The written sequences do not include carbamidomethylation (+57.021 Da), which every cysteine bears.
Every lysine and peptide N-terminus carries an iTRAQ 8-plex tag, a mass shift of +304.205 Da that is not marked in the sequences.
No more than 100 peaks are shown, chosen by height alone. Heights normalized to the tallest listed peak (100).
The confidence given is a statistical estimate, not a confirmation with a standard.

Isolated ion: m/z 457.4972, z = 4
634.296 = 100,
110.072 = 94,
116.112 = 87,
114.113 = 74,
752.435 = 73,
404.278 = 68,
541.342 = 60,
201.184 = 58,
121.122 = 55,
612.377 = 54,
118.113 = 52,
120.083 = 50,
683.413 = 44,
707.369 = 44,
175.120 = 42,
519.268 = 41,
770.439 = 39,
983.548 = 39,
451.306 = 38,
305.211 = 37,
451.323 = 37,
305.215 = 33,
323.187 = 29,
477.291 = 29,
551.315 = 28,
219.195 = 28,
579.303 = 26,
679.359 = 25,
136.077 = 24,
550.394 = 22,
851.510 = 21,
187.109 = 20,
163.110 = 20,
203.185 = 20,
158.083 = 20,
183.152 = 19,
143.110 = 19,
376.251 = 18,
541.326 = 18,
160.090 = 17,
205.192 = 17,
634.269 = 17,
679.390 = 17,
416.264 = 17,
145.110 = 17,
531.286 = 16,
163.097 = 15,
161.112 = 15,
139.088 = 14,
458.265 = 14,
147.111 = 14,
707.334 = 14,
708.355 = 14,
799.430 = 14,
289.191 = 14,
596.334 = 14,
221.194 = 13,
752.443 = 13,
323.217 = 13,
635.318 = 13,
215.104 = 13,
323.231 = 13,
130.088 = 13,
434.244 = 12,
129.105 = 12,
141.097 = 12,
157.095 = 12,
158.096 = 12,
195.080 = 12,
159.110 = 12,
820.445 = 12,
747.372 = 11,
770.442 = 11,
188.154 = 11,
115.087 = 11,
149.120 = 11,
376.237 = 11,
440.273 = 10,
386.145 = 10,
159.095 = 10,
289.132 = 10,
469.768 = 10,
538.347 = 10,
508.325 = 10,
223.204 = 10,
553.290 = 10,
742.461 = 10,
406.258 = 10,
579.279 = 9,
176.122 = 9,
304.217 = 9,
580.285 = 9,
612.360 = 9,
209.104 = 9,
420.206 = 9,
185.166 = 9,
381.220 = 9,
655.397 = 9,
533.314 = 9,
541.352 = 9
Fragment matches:
- 175.120: y1
- 420.206: y3
- 519.268: y4
- 634.296: y5
- 747.372: y6
- 404.278: b1
- 541.342: b2
- 612.377: b3
- 683.413: b4
- 770.442: b5
- 983.548: b7
- 289.132: y2-NH3
- 635.318: y12-NH3^2
- 752.435: b5-H2O
- 851.510: b6-H2O
- 110.072: imm(H)
- 305.211: intact tag
- 114.113: reporter ion
- 116.112: reporter ion
- 118.113: reporter ion
- 121.122: reporter ion
- 176.122: y1 13C
Candidate: VHAASVNPIDVNMR
Chance of being right: 99%
Mods: only the fixed ones
Calculated monoisotopic mass: 1825.9776 Da
Cleavages seen: 11 of 13
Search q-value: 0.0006
From protein: Enoyl reductase (ER) domain-containing protein (RTN4IP1, A0ABI7VVM4)
Taxon: Felis catus
Order taken from the database: V6-N7, N12-M13

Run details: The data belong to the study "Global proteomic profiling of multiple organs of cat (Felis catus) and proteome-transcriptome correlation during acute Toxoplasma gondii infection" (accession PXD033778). Source species: Felis catus. Sample conditions: time: 7 days post-infection. The proteins were cleaved with trypsin. Source instrument: TripleTOF 5600.